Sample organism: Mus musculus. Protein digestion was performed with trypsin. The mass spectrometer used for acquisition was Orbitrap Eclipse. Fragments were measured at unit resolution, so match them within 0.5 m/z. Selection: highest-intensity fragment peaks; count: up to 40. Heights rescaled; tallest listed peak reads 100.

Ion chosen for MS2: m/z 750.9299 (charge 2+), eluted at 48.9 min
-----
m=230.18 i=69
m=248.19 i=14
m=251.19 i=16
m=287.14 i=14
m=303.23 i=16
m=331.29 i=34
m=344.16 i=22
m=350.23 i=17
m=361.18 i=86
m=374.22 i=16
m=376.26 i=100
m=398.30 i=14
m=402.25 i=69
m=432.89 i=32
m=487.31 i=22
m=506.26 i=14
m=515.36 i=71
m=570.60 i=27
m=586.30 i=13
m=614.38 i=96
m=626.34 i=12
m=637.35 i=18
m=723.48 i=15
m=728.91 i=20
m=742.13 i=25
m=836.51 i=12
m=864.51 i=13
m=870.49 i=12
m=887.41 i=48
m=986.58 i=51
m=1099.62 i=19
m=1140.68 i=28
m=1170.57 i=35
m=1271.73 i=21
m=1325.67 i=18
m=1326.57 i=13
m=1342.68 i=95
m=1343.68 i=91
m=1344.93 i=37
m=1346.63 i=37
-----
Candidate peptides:
1. [+229.1629]-TAIVHLFEWR, probability 0.99
Precursor error: +0.0 ppm; Intensity explained: 55%; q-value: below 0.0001; Stretches of unproven order: H5-L6, W9-R10
Peak assignments:
mz,ion
361.18,y2+
637.35,y4+
887.41,y6+
986.58,y7+
1099.62,y8+
1170.57,y9+
331.29,b1+
402.25,b2+
515.36,b3+
614.38,b4+
864.51,b6+
432.89,b6++
506.26,b7++
1140.68,b8+
344.16,y2-NH3+
870.49,y6-NH3+
303.23,a1+
374.22,a2+
487.31,a3+
723.48,a5+
586.30,y9++ or a4+
742.13,prec-H2O++